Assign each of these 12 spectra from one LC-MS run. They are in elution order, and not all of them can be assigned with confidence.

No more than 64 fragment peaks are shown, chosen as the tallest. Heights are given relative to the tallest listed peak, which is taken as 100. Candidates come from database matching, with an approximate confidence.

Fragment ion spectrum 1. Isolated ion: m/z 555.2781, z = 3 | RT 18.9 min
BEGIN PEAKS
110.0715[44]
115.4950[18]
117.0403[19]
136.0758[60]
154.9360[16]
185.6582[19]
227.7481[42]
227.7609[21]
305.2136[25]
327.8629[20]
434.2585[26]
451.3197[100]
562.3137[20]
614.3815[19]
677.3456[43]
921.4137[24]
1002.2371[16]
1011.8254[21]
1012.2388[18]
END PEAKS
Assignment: (tmtpro)-EQDEDEYK(tmtpro)
Reliability: probable
PTMs: a TMTpro tag on the N-terminus and a TMTpro tag on K8 | Molecular formula: C59[13C]14H112N12[15N]4O27 | Bonds covered: 6 of 7 | Observed mass: 1662.812 Da
Ion assignments: 136.0758 is immonium Y, 305.2136 is whole tag, 434.2585 is b1, 451.3197 is y1, 562.3137 is b2, 614.3815 is y2, 677.3456 is b3, 921.4137 is b5

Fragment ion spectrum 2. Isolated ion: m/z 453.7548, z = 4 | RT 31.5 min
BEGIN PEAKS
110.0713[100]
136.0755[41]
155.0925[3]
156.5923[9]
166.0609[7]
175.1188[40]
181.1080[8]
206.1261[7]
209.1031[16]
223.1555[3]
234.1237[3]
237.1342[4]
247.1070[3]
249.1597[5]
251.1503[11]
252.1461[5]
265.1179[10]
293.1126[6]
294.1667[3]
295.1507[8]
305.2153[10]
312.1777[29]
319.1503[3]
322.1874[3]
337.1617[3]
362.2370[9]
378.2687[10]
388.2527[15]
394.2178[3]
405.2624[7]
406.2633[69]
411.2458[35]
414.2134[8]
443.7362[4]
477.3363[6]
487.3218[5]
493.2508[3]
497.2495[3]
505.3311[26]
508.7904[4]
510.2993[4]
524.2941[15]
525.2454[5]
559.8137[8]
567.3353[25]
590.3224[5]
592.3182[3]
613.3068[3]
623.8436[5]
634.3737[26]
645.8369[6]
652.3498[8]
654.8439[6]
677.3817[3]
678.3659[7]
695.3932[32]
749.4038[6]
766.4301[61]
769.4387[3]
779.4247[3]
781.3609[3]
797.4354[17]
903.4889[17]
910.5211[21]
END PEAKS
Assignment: none found
Observed mass: 1810.990 Da
Several fragments fit a peptide of similar m/z: (tmtpro)-TVEYLHAQGVVHR (4+, m/z 454.01): 175.1188 is y1, 312.1777 is y2, 411.2458 is y3, 505.3311 is b2, 567.3353 is y5, 634.3737 is b3, 695.3932 is y6, 766.4301 is y7, 797.4354 is b4, 903.4889 is y8, 910.5211 is b5

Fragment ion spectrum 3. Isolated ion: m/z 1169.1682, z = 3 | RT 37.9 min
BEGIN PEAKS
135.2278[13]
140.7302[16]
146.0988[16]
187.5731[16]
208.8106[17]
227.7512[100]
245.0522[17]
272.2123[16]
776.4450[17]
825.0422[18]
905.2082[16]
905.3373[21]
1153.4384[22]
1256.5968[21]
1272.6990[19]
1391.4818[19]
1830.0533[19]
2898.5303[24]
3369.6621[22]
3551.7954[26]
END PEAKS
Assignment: no peptide assigned
Observed mass: 3504.483 Da

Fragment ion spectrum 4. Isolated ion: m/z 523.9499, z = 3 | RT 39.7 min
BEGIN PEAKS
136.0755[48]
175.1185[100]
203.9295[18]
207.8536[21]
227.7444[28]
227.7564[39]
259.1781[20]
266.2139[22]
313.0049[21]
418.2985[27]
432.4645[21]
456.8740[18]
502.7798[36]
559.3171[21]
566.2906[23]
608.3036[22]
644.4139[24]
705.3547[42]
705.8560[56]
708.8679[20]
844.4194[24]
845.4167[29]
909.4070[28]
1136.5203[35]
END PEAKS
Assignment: unidentified
Observed mass: 1568.828 Da

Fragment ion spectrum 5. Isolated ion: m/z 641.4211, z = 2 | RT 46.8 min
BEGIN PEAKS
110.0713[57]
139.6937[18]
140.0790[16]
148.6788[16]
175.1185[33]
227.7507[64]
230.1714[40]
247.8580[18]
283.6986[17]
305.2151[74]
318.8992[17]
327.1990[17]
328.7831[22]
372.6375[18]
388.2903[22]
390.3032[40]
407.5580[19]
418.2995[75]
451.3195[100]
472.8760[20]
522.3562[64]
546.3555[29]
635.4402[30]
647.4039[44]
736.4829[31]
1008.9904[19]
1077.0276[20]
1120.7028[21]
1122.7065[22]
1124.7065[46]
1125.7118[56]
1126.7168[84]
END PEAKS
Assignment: no peptide assigned
Observed mass: 1280.828 Da

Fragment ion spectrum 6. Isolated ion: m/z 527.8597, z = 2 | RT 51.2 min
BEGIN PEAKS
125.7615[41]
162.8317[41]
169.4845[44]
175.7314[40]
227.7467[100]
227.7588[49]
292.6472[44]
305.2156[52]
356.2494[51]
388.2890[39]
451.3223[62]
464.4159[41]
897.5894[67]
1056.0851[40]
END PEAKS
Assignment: no reliable match
Observed mass: 1053.705 Da

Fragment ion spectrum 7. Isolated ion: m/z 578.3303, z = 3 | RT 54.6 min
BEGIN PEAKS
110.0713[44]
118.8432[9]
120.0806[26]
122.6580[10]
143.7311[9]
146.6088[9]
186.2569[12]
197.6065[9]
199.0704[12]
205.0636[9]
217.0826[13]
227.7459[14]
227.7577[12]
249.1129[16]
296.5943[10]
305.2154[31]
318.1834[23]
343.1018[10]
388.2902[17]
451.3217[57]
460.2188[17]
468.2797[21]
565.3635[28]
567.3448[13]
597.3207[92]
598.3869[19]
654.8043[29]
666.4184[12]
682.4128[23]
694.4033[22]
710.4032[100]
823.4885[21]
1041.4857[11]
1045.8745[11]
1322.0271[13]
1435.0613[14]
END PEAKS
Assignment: (tmtpro)-YELLSEENK(tmtpro)
Reliability: probable
PTMs: a TMTpro tag on the N-terminus and a TMTpro tag on K9 | Molecular formula: C65[13C]14H127N13[15N]4O25 | Bonds covered: 7 of 8 | Observed mass: 1731.969 Da
Ion assignments: 199.0704 is internal-SE-H2O, 217.0826 is internal-SE, 305.2154 is whole tag, 451.3217 is y1, 468.2797 is b1, 565.3635 is y2, 597.3207 is b2, 682.4128 is a3, 694.4033 is y3, 710.4032 is b3, 823.4885 is b4

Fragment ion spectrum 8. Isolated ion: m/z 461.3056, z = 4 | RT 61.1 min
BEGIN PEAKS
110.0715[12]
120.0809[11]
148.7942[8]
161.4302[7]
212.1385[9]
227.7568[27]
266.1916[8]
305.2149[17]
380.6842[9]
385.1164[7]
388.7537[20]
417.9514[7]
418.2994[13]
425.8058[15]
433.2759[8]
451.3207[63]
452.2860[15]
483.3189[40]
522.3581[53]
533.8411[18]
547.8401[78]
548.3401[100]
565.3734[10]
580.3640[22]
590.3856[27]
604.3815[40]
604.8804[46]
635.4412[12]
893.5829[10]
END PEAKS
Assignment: (tmtpro)-LK(tmtpro)DELIAK(tmtpro)
Reliability: probable
PTMs: a TMTpro tag on the N-terminus, a TMTpro tag on K2 and a TMTpro tag on K8 | Molecular formula: C66[13C]21H151N13[15N]6O22 | Bonds covered: 7 of 7 | Observed mass: 1841.193 Da
Ion assignments: 305.2149 is whole tag, 418.2994 is b1, 425.8058 is b2++, 451.3207 is y1, 483.3189 is b3++, 522.3581 is y2, 547.8401 is b4++, 548.3401 is internal-K(tmtpro)D, 604.3815 is b5++, 604.8804 is b5++ M+1, 635.4412 is y3

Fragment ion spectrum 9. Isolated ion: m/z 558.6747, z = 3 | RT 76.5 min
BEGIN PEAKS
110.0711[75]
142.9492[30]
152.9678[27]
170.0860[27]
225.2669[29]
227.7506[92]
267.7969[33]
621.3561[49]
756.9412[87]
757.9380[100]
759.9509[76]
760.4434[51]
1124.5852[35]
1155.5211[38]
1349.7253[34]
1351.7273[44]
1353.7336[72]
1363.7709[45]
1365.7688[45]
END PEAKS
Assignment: unidentified
Observed mass: 1673.002 Da

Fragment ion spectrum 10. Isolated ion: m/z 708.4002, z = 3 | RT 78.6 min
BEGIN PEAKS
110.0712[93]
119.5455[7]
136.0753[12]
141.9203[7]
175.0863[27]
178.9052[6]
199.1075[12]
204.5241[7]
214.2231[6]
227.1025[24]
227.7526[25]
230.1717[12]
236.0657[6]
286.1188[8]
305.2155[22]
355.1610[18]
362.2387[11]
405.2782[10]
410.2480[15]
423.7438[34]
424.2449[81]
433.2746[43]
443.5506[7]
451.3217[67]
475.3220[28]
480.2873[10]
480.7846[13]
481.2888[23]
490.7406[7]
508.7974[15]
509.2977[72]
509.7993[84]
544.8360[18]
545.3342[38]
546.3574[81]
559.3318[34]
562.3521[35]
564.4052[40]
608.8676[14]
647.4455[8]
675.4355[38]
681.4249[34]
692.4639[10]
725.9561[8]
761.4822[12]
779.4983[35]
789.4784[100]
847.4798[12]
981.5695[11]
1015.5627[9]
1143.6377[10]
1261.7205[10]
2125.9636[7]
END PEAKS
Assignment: no peptide assigned
Observed mass: 2122.179 Da

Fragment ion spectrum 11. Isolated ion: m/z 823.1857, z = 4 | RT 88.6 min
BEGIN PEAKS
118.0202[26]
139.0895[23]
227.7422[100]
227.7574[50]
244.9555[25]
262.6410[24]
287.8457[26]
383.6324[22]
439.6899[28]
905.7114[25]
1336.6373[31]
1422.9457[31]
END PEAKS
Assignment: not identified
Observed mass: 3288.714 Da

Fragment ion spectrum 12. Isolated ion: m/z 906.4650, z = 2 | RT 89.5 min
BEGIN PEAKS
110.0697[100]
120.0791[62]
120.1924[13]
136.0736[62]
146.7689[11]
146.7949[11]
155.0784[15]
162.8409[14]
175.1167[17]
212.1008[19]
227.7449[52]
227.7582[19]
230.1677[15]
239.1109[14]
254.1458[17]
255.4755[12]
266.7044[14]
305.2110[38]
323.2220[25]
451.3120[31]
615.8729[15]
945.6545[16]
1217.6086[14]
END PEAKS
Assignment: no confident match
Observed mass: 1810.915 Da

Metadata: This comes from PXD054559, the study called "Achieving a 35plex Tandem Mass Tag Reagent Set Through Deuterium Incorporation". Material from Homo sapiens was analysed. Sample conditions: material: cells. Proteolysis was carried out with trypsin. Which fragmentation method? HCD.